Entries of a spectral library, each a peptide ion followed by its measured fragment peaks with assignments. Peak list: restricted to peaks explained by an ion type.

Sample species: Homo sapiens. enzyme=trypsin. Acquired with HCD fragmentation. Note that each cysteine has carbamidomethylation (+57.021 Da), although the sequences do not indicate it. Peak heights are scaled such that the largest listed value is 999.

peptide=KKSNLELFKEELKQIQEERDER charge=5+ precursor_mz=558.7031
[101.071,117] Imm-Q
[102.055,221] Imm-E
[120.081,339] Imm-F
[129.102,999] b2++
[175.119,162] y1
[221.128,422] b4-NH3++
[304.161,619] y2
[352.669,274] y5++
[481.220,122] y7++
[481.924,195] y11+++
[537.762,245] y8++
[555.299,497] parent-NH3^5
[555.497,852] parent-NH3^5 13C
[555.697,798] parent-NH3^5 13C2
[555.898,384] parent-NH3^5 13C3
[593.276,113] y9-NH3++
[601.792,511] y9++
[610.650,183] y14+++
[659.674,338] y15+++
[665.354,86] b11-NH3++
[665.846,126] y10++
[673.869,98] b11++
[674.373,100] b11++ 13C
[683.377,70] b6-NH3
[697.368,326] y16+++
[700.406,122] b6
[730.414,140] b12++
[740.382,143] y17+++
[786.899,70] y12++
[787.407,102] y12++ 13C
[794.464,67] b13++
[851.421,226] y13++
[915.481,90] y14++
Assignment confidence: 0.99